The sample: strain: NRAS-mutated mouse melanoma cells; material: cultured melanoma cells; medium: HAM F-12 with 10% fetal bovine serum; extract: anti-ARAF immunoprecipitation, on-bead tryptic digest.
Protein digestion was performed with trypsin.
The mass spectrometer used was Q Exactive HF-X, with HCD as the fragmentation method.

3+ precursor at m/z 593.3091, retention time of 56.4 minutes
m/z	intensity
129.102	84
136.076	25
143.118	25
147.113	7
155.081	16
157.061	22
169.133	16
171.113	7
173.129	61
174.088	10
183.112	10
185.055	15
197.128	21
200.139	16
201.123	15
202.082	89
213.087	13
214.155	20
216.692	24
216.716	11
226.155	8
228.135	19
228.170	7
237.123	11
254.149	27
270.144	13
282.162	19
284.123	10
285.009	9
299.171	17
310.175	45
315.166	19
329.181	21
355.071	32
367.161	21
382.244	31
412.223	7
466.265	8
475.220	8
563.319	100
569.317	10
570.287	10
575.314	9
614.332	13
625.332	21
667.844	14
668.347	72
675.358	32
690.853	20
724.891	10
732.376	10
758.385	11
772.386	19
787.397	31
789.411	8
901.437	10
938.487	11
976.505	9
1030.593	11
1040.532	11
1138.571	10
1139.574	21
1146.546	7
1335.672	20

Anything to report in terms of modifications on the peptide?
The answer is no.

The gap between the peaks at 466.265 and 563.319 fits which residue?
A difference of 97.054 is observed; it matches proline (P), residue mass 97.053.

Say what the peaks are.
- y2 +KY, 310.175
- y4 +GV, 466.265
- y5 +P, 563.319
- y5 2+, 282.162
- y8 +EFV, 938.487
- y10 2+ +AK, 569.317
- y12 2+ +PD, 675.358
- y13 2+ +N, 732.376
- b2 +SN, 202.082
- b3 +L, 315.166
- b2-NH3, 185.055
- a2, 174.088
- int VPG, 254.149
- int PDA, 284.123
- int AKE, 329.181
- int PGVK, 382.244
- immonium Y, 136.076

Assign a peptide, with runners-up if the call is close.
SNLNPDAKEFVPGVKY
Certainty: 99%
Alternatives: nothing close

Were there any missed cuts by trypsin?
It contains 2, located after K8 and K15.